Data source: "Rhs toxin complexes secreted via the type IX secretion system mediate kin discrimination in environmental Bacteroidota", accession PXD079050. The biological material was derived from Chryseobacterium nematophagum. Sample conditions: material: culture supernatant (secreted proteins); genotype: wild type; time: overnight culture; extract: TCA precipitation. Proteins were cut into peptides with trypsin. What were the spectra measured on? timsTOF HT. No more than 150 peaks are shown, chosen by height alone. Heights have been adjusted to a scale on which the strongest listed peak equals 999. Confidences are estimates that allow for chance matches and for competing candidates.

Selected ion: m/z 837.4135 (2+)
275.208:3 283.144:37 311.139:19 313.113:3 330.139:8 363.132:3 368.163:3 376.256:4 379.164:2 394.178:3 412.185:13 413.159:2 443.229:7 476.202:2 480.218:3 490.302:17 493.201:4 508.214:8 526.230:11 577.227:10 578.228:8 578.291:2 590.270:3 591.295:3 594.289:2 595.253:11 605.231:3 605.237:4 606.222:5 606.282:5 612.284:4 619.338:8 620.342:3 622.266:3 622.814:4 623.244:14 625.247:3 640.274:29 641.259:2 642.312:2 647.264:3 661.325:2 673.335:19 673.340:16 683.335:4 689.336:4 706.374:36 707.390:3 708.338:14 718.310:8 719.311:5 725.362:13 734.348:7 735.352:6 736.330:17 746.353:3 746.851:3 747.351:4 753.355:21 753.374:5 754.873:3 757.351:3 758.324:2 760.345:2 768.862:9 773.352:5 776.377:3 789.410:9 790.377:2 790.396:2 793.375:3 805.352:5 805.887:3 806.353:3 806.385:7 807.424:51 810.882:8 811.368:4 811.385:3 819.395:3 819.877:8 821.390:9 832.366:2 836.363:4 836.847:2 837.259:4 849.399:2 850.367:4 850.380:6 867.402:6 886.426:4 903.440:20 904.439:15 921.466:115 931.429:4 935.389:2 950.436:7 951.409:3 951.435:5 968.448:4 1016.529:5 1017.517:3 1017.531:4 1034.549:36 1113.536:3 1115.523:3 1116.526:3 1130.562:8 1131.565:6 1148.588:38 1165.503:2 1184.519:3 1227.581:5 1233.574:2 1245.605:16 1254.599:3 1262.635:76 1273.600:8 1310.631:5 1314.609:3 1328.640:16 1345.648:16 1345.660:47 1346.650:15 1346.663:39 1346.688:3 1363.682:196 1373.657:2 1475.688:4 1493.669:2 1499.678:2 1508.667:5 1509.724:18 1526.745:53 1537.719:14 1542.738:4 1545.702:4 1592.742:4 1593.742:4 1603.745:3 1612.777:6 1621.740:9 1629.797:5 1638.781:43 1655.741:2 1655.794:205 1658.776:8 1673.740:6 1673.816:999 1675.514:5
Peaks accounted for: 1673.816 [precursor], 1363.682 [y12], 921.466 [y8], 1262.635 [y11], 1526.745 [y13], 807.424 [y7], 1345.660 [y12-H2O], 1346.663 [y12-H2O M+1], 1148.588 [y10], 283.144 [a2], 706.374 [y6], 1034.549 [y9], 640.274 [b5], 753.355 [b6], 311.139 [b2], 736.330 [b6-NH3], 490.302 [y4], 673.340 [y12-H2O++], 1245.605 [y11-NH3], 623.244 [b5-NH3], 412.185 [b3], 725.362 [a6], 526.230 [b4], 789.410 [y7-H2O], 619.338 [y5], 330.139 [internal TNN], 950.436 [b8-H2O], 867.402 [b7], 850.380 [b7-NH3], 1016.529 [y9-H2O], 951.435 [b8-H2O M+1], 493.201 [internal YTNN], 622.814 [y11-H2O++], 1017.531 [y9-H2O M+1], 376.256 [y3], 968.448 [b8], 394.178 [b3-H2O], 620.342 [y5 M+1], 754.873 [y13-H2O++], 622.266 [b5-H2O], 275.208 [y2], 1017.517 [y9-NH3], 1184.519 [b10], 790.396 [y7-NH3], 379.164 [internal YTN]
Possible identities:
1. FYTNNLNTSENTKK (firm, 99%)
Elemental formula: C72H112N20O26; Mass error: +4.1 ppm; Backbone bonds with an ion: 12 of 13; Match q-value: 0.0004; Source protein: T9SS C-terminal target domain-containing protein (D1632_09290, A0A3M7LDS2); Residues: 450-463; Organism: Chryseobacterium nematophagum; Cleavage: one end was not made by the enzyme